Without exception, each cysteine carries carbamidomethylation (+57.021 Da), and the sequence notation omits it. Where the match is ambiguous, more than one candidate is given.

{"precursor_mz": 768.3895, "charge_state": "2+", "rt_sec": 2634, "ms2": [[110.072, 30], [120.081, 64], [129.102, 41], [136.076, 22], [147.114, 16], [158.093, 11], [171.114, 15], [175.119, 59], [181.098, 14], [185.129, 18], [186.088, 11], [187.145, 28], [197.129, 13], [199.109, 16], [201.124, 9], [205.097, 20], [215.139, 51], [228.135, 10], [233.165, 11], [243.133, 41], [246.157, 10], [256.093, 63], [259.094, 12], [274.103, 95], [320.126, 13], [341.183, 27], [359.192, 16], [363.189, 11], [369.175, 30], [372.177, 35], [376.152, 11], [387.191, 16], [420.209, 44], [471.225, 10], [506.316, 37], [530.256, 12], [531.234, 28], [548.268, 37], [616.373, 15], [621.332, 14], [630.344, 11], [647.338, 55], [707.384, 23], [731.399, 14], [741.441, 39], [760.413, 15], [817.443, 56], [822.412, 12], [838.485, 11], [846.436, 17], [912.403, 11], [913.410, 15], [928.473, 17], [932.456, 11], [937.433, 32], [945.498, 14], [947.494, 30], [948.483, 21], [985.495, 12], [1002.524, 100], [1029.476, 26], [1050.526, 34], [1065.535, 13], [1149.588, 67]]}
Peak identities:
immonium F 120.081
y1-H2O 129.102
y1 147.114
GQ-CO internal 158.093
GI internal 171.114
GQ internal 186.088
TL-CO internal 187.145
TL-H2O internal 197.129
FG internal 205.097
TL internal 215.139
VQ internal 228.135
b3-H2O 256.093
b3 274.103
a4 359.192
y3 363.189
b4-H2O 369.175
b4 387.191
y4 420.209
y5-H2O 530.256
y5-NH3 531.234
y5 548.268
y6 647.338
y7 760.413
y8 817.443
y9-NH3 928.473
y9 945.498
y10-NH3 985.495
y10 1002.524
y11 1149.588
Interpretation: GDTLFGQGIVQGSEK
Confidence: 99%
PTMs: none; Calculated mass: 1534.7627 Da; Precursor mass error: +1.1 ppm; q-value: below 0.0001

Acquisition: Sample source (organism): Streptomyces peucetius subsp. caesius. Peptides were generated by digestion with trypsin. Instrument and fragmentation method: Q Exactive HF, HCD.